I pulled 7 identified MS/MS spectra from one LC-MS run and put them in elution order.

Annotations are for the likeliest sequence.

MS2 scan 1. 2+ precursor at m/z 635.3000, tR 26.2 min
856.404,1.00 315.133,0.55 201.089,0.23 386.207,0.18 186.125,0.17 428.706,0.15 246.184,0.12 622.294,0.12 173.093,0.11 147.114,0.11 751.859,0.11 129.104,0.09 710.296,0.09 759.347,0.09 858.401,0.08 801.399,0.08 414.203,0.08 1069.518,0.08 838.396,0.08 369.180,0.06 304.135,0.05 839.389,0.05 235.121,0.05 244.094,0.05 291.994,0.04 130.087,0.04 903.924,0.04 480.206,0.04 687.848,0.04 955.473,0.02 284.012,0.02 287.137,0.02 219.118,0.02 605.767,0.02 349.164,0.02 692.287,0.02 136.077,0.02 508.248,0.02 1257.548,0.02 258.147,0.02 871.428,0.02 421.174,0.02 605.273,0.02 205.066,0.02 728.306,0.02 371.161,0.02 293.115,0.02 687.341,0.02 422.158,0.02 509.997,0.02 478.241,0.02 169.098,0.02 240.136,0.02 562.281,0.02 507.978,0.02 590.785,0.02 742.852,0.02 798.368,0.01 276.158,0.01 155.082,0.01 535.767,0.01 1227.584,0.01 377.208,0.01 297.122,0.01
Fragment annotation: 147.11 -> y1; 276.16 -> y2; 377.21 -> y3; 508.25 -> y4; 622.29 -> y5; 759.35 -> y6; 856.40 -> y7; 428.71 -> y7²⁺; 955.47 -> y8; 478.24 -> y8²⁺; 1069.52 -> y9; 201.09 -> b2; 315.13 -> b3; 414.20 -> b4; 129.10 -> y1-H2O; 130.09 -> y1-NH3; 258.15 -> y2-H2O; 838.40 -> y7-H2O; 590.79 -> y10-H2O²⁺; 297.12 -> b3-H2O; 173.09 -> a2; 287.14 -> a3; 386.21 -> a4; 235.12 -> int. PH; 244.09 -> int. EN; 349.16 -> int. PHN; 480.21 -> int. PHNM; 710.30 -> int. PHNMTE
Shortlist:
1. AENVPHNMTEK - 0.90
PTMs: none
Chemical formula: C52H84N16O19S
Cleavages seen: 9 of 10

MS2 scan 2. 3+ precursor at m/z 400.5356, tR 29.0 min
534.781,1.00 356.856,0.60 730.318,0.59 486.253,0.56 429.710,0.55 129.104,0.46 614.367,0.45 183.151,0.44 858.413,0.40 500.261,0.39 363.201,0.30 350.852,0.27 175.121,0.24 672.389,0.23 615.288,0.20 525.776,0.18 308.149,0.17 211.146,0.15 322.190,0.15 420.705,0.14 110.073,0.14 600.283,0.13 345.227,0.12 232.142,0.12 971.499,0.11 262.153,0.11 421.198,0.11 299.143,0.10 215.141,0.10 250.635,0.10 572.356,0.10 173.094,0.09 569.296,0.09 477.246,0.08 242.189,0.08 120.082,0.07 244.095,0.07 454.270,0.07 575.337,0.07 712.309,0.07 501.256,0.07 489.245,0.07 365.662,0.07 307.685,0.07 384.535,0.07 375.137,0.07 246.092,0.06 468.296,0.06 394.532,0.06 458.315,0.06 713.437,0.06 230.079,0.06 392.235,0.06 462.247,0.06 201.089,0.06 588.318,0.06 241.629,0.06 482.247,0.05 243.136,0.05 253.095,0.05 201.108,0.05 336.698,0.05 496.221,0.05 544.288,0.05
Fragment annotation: 175.12 -> y1; 262.15 -> y2; 363.20 -> y3; 500.26 -> y4; 250.64 -> y4²⁺; 615.29 -> y5; 308.15 -> y5²⁺; 730.32 -> y6; 365.66 -> y6²⁺; 858.41 -> y7; 429.71 -> y7²⁺; 971.50 -> y8; 486.25 -> y8²⁺; 534.78 -> y9²⁺; 356.86 -> y9³⁺; 482.25 -> y4-H2O; 241.63 -> y4-H2O²⁺; 299.14 -> y5-H2O²⁺; 712.31 -> y6-H2O; 420.71 -> y7-H2O²⁺; 421.20 -> y7-NH3²⁺; 477.25 -> y8-H2O²⁺; 525.78 -> y9-H2O²⁺; 201.11 -> a2; 394.53 -> p-H2O³⁺; 183.15 -> int. PL-CO; 211.15 -> int. PL; 242.19 -> int. LK; 253.10 -> int. DH; 454.27 -> int. PLKD; 496.22 -> int. KDDH; 569.30 -> int. PLKDD; 110.07 -> Imm-H
Shortlist:
1. MPLKDDHTSR - 0.99
PTMs: none
Chemical formula: C49H82N16O17S
Cleavages seen: 9 of 9

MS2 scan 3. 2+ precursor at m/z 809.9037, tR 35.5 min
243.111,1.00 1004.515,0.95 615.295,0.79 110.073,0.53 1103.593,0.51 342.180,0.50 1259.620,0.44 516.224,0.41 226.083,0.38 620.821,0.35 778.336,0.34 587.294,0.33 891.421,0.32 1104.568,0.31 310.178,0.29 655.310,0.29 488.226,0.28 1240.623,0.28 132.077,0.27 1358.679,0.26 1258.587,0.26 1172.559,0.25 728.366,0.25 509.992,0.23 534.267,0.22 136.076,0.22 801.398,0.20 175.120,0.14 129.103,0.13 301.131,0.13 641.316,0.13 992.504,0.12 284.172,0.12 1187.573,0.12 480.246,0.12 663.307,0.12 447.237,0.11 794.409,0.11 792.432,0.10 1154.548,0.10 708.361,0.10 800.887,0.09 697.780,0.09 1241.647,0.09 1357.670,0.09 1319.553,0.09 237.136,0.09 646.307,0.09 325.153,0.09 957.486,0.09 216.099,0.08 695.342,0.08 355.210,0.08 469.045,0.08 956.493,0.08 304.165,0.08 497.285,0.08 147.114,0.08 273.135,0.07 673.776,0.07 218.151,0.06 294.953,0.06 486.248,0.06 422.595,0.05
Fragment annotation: 147.11 -> y1; 310.18 -> y2; 447.24 -> y3; 534.27 -> y4; 663.31 -> y5; 778.34 -> y6; 891.42 -> y7; 1004.52 -> y8; 1103.59 -> y9; 1240.62 -> y10; 620.82 -> y10²⁺; 216.10 -> b3; 516.22 -> b5; 615.30 -> b6; 728.37 -> b7; 956.49 -> b9; 1172.56 -> b11; 655.31 -> b12²⁺; 129.10 -> y1-H2O; 1154.55 -> b11-H2O; 646.31 -> b12-H2O²⁺; 488.23 -> a5; 587.29 -> a6; 800.89 -> p-H2O²⁺; 801.40 -> p-NH3²⁺; 237.14 -> int. HV; 273.14 -> int. YH-CO; 301.13 -> int. YH; 110.07 -> Imm-H; 136.08 -> Imm-Y
Shortlist:
1. GGTYHVILDESHYK - 0.99
PTMs: none
Chemical formula: C73H107N19O23
Cleavages seen: 11 of 13

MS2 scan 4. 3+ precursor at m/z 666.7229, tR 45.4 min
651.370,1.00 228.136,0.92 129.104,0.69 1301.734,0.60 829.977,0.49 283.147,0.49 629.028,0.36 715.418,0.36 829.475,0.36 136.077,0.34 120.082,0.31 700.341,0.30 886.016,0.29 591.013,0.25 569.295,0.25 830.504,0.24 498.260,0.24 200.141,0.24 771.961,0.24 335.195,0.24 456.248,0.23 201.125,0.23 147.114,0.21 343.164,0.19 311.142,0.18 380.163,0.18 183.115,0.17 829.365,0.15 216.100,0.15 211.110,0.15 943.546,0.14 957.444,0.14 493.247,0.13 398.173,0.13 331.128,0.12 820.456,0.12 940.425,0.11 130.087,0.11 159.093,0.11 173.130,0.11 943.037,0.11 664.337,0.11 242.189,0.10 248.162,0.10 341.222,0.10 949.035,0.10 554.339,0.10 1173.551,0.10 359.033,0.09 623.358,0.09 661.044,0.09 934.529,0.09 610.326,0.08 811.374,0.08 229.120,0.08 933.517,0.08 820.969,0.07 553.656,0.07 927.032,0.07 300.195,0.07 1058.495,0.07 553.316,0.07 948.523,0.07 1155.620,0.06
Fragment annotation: 147.11 -> y1; 664.34 -> y5; 933.52 -> y7; 1301.73 -> y11; 651.37 -> y11²⁺; 715.42 -> y12²⁺; 771.96 -> y13²⁺; 829.48 -> y14²⁺; 553.32 -> y14³⁺; 886.02 -> y15²⁺; 591.01 -> y15³⁺; 943.04 -> y16²⁺; 629.03 -> y16³⁺; 228.14 -> b2; 341.22 -> b3; 456.25 -> b4; 129.10 -> y1-H2O; 130.09 -> y1-NH3; 820.97 -> y14-NH3²⁺; 934.53 -> y16-NH3²⁺; 211.11 -> b2-NH3; 200.14 -> a2; 661.04 -> p-NH3³⁺; 201.13 -> int. ID-CO; 229.12 -> int. ID; 242.19 -> int. LK; 343.16 -> int. NID; 136.08 -> Imm-Y; 829.98 -> y14²⁺ 13C; 943.55 -> y16²⁺ 13C
Shortlist:
1. INIDLKPTAVLRPYQEK - 0.99
PTMs: none
Chemical formula: C91H152N24O26
Cleavages seen: 9 of 16

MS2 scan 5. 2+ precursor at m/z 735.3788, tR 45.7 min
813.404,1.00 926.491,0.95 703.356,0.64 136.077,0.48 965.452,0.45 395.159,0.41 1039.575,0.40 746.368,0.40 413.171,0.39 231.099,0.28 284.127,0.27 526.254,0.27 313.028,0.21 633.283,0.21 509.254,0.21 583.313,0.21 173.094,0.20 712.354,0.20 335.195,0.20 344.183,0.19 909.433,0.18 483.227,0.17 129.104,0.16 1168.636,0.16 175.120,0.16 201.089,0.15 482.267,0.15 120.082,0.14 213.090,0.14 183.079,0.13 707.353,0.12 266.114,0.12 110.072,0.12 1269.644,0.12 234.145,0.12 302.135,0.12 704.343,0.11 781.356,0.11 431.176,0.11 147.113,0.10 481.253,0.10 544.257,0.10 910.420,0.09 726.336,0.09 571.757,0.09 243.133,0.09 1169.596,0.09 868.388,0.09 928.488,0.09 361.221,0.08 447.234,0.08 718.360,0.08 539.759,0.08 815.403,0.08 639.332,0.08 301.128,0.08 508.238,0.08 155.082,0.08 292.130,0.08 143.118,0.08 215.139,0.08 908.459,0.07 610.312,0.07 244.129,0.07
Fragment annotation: 147.11 -> y1; 234.15 -> y2; 335.20 -> y3; 482.27 -> y4; 583.31 -> y5; 712.35 -> y6; 813.40 -> y7; 926.49 -> y8; 1039.58 -> y9; 1168.64 -> y10; 1269.64 -> y11; 201.09 -> b2; 302.14 -> b3; 431.18 -> b4; 544.26 -> b5; 129.10 -> y1-H2O; 908.46 -> y8-H2O; 183.08 -> b2-H2O; 284.13 -> b3-H2O; 413.17 -> b4-H2O; 526.25 -> b5-H2O; 639.33 -> b6-H2O; 173.09 -> a2; 213.09 -> int. TE-H2O; 215.14 -> int. IT; 231.10 -> int. TE; 243.13 -> int. EL; 344.18 -> int. TEL; 120.08 -> Imm-F
Shortlist:
1. EATELITETFTSK - 0.99
PTMs: none
Chemical formula: C64H104N14O25
Cleavages seen: 11 of 12

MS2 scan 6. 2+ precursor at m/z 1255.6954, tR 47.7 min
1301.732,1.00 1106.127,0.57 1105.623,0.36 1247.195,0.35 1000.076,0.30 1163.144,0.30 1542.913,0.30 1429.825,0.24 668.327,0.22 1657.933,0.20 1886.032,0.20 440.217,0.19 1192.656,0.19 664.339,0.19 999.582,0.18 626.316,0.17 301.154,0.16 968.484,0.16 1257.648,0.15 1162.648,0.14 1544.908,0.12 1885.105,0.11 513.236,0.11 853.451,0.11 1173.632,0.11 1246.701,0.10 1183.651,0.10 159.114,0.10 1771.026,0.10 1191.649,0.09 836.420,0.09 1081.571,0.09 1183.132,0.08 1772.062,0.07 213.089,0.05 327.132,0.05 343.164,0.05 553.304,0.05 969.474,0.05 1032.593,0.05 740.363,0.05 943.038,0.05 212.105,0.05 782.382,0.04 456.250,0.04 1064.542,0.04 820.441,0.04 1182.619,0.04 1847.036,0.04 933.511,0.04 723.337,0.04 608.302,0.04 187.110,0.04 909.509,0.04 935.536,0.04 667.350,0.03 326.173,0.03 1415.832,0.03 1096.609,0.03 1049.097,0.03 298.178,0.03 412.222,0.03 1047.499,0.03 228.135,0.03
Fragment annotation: 664.34 -> y5; 820.44 -> y6; 1032.59 -> y8; 1301.73 -> y11; 1429.83 -> y12; 1542.91 -> y13; 1657.93 -> y14; 1771.03 -> y15; 943.04 -> y16²⁺; 999.58 -> y17²⁺; 1105.62 -> y19²⁺; 1162.65 -> y20²⁺; 187.11 -> b2; 301.15 -> b3; 513.24 -> b5; 626.32 -> b6; 740.36 -> b7; 853.45 -> b8; 968.48 -> b9; 1081.57 -> b10; 1847.04 -> b17; 1096.61 -> y19-H2O²⁺; 608.30 -> b6-H2O; 723.34 -> b7-NH3; 836.42 -> b8-NH3; 1064.54 -> b10-NH3; 1191.65 -> b11-H2O; 1173.63 -> b21-H2O²⁺; 159.11 -> a2; 1246.70 -> p-H2O²⁺; 1247.20 -> p-NH3²⁺; 212.11 -> int. NP; 213.09 -> int. PD; 228.14 -> int. IN; 326.17 -> int. PDI; 327.13 -> int. NPD; 343.16 -> int. DIN; 440.22 -> int. NPDI; 456.25 -> int. DINI; 553.30 -> int. PDINI; 668.33 -> int. PDINID; 1000.08 -> y17²⁺ 13C; 1106.13 -> y19²⁺ 13C; 1163.14 -> y20²⁺ 13C
Shortlist:
1. SVNPDINIDLKPTAVLRPYQEK - 0.99
PTMs: none
Chemical formula: C112H184N30O35
Cleavages seen: 12 of 21

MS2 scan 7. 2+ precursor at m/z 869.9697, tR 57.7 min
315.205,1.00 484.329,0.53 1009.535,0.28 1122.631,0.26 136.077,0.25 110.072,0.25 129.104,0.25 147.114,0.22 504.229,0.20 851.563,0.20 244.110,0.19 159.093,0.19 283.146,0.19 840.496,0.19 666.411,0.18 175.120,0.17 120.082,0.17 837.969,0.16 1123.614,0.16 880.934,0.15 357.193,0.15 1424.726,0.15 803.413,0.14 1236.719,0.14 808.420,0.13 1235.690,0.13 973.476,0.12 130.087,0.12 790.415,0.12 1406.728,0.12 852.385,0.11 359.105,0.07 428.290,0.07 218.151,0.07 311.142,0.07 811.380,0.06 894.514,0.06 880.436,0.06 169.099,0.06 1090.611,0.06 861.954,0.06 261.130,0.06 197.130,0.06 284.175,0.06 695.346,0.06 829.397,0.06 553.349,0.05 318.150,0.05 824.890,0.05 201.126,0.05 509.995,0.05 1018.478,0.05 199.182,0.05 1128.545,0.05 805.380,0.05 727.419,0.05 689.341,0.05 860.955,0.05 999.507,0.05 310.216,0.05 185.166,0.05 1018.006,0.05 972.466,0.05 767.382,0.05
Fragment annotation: 147.11 -> y1; 218.15 -> y2; 315.21 -> y3; 428.29 -> y4; 894.51 -> y8; 1009.54 -> y9; 1122.63 -> y10; 1235.69 -> y11; 244.11 -> b2; 357.19 -> b3; 504.23 -> b4; 1424.73 -> b12; 129.10 -> y1-H2O; 130.09 -> y1-NH3; 201.13 -> y2-NH3; 1406.73 -> b12-H2O; 837.97 -> p-CH4SO²⁺; 860.96 -> p-H2O²⁺; 169.10 -> int. PA; 261.13 -> int. LM(+15.99); 318.15 -> int. GLM(+15.99); 110.07 -> Imm-H; 159.09 -> Imm-W
Shortlist:
1. WGLM(+15.99)ILDEVHTIPAK - 0.99
PTMs: oxidation on M4
Chemical formula: C80H127N19O22S
Cleavages seen: 10 of 14

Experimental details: The sample was prepared from Homo sapiens. The fragmentation method was HCD.